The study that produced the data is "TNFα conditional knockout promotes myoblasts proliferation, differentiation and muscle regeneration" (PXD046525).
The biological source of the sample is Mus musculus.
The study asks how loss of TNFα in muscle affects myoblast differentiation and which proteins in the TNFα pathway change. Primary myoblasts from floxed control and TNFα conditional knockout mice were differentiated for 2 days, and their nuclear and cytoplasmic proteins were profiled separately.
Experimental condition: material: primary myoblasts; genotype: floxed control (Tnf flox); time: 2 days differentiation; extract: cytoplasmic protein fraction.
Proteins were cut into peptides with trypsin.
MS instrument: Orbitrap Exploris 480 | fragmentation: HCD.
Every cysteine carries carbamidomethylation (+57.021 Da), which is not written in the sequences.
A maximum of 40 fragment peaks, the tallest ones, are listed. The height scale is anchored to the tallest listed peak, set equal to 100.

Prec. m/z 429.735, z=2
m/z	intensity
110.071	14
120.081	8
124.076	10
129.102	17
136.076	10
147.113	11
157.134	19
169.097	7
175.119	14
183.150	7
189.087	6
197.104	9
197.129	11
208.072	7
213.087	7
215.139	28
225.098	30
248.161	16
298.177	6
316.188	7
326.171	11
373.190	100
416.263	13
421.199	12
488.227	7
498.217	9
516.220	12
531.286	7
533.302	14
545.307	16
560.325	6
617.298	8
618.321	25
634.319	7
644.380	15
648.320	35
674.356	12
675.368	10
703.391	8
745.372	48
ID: LPDGVETK (high, 98%)
Modifications: none
Monoisotopic mass: 857.4494 Da
Intensity explained: 43%
Species: Mus musculus
Measured neutral mass: 857.455 Da
Ion assignments: y1-H2O = 129.10 | y1 = 147.11 | a2 = 183.15 | int(PD) = 213.09 | y2 = 248.16 | a3 = 298.18 | b3 = 326.17 | y7++ = 373.19 | int(PDGVE) = 498.22 | y6 = 648.32 | y7 = 745.37